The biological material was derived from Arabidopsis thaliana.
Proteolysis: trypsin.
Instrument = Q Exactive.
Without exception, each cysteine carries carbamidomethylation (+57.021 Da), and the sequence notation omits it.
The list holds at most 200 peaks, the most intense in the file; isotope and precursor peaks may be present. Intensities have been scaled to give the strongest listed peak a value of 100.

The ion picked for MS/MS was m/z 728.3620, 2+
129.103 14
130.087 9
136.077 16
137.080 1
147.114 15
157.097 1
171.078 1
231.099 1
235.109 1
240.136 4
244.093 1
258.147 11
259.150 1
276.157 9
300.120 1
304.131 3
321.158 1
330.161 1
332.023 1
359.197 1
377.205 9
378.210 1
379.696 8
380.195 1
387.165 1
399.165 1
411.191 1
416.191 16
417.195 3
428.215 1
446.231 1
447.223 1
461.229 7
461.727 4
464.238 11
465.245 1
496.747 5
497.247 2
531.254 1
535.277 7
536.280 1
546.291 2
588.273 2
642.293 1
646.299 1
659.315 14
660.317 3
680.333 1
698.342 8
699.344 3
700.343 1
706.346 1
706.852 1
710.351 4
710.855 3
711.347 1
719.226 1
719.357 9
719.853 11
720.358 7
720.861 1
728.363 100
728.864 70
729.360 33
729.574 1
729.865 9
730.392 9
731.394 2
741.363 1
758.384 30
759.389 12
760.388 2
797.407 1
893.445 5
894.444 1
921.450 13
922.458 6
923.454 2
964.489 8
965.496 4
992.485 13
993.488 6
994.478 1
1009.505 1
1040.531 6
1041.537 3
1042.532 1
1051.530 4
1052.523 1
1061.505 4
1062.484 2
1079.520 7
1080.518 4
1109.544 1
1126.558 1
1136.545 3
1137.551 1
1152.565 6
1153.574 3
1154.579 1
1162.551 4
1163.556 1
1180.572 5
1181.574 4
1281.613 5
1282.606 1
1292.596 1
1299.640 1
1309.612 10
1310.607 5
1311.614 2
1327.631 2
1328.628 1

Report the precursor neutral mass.
Take the m/z, subtract 1.00728, multiply what remains by 2, and you get 1454.709 Da.

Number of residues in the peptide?
Residues: 14.

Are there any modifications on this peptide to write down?
No, there is none to report.

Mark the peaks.
* 147.114 = y1 +K
* 276.157 = y2 +E
* 377.205 = y3 +T
* 464.238 = y4 +S
* 535.277 = y5 +A
* 698.342 = y6 +Y
* 797.407 = y7 +V
* 1040.531 = y10 +ATA
* 416.191 = b4
* 588.273 = b6 +AT
* 659.315 = b7 +A
* 330.161 = b7++
* 758.384 = b8 +V
* 379.696 = b8++
* 921.450 = b9 +Y
* 461.229 = b9++
* 992.485 = b10 +A
* 496.747 = b10++
* 1079.520 = b11 +S
* 1180.572 = b12 +T
* 1309.612 = b13 +E
* 129.103 = y1-H2O
* 130.087 = y1-NH3
* 258.147 = y2-H2O
* 359.197 = y3-H2O
* 446.231 = y4-H2O
* 680.333 = y6-H2O
* 1281.613 = y13-H2O
* 399.165 = b4-NH3
* 642.293 = b7-NH3
* 321.158 = b7-H2O++
* 741.363 = b8-NH3
* 1061.505 = b11-H2O
* 1062.484 = b11-NH3
* 531.254 = b11-H2O++
* 1162.551 = b12-H2O
* 646.299 = b13-H2O++
* 730.392 = a8
* 964.489 = a10
* 1051.530 = a11
* 1152.565 = a12
* 719.357 = p-H2O++
* 719.853 = p-NH3++
* 728.363 = p++
* 231.099 = int(TE)
* 235.109 = int(YA)
* 244.093 = int(GDA)
* 136.077 = imm. Y
* 137.080 = imm. Y iso1
* 259.150 = y2-H2O iso1
* 378.210 = y3 iso1
* 380.195 = b8++ iso1
* 417.195 = b4 iso1
* 461.727 = b9++ iso1
* 465.245 = y4 iso1
* 497.247 = b10++ iso1
* 536.280 = y5 iso1
* 660.317 = b7 iso1
* 699.344 = y6 iso1
* 700.343 = y6 iso2
* 720.358 = p-NH3++ iso1
* 720.861 = p-NH3++ iso2
* 728.864 = p++ iso1
* 729.360 = p++ iso2
* 729.865 = p++ iso3
* 731.394 = a8 iso1
* 759.389 = b8 iso1
* 760.388 = b8 iso2
* 922.458 = b9 iso1
* 923.454 = b9 iso2
* 965.496 = a10 iso1
* 993.488 = b10 iso1
* 1041.537 = y10 iso1
* 1042.532 = y10 iso2
* 1080.518 = b11 iso1
* 1153.574 = a12 iso1
* 1154.579 = a12 iso2
* 1163.556 = b12-H2O iso1
* 1181.574 = b12 iso1
* 1282.606 = y13-H2O iso1
* 1310.607 = b13 iso1
* 1311.614 = b13 iso2

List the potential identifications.
* RSGDATAVYASTEK [confident]

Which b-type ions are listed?
b4, b6, b7, b8, b9, b10, b11, b12 and b13.

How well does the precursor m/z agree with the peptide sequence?
Expected m/z 728.3573; deviation +6.4 ppm.

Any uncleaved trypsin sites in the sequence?
The chain stayed uncut after R1, which makes 1.

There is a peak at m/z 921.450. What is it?
m/z 921.450 is due to b9, that is, the first 9 residues (RSGDATAVY), charge 1+.